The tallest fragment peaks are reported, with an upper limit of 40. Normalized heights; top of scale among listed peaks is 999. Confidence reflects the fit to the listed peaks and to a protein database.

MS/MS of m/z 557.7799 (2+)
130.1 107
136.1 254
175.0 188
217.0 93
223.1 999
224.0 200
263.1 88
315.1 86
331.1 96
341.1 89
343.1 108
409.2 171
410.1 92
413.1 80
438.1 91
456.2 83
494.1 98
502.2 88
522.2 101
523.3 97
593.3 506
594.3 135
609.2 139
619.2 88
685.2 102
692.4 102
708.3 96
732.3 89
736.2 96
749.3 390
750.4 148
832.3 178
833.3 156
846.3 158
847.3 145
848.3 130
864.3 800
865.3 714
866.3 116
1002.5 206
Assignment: SYN[Deamidated]GVAIFSR
Confidence in the match: confident
Calculated mass: 1113.5455 Da | Precursor error: -0.2 ppm | Matched intensity: 50% | Bond coverage: 7 of 9 | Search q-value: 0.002 | Source protein: Exodeoxyribonuclease III (Tery_3564, Q10YM6) | Precursor neutral mass: 1113.545 Da | Order taken from the database: S1-Y2, F8-S9
Fragment matches: 175.0 is y(1) +R; 409.2 is y(3) +FS; 522.2 is y(4) +I; 593.3 is y(5) +A; 692.4 is y(6) +V; 749.3 is y(7) +G; 864.3 is y(8) +N[Deamidated]; 732.3 is y(7)-NH3; 223.1 is a(2); 136.1 is Imm-Y; 594.3 is y(5) iso1; 750.4 is y(7) iso1

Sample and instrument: Organism: Trichodesmium erythraeum IMS101. The sample: strain: IMS101. Digested with trypsin. The spectra were recorded on Orbitrap Fusion. Fragment masses are of low resolution, good to about 0.5 m/z.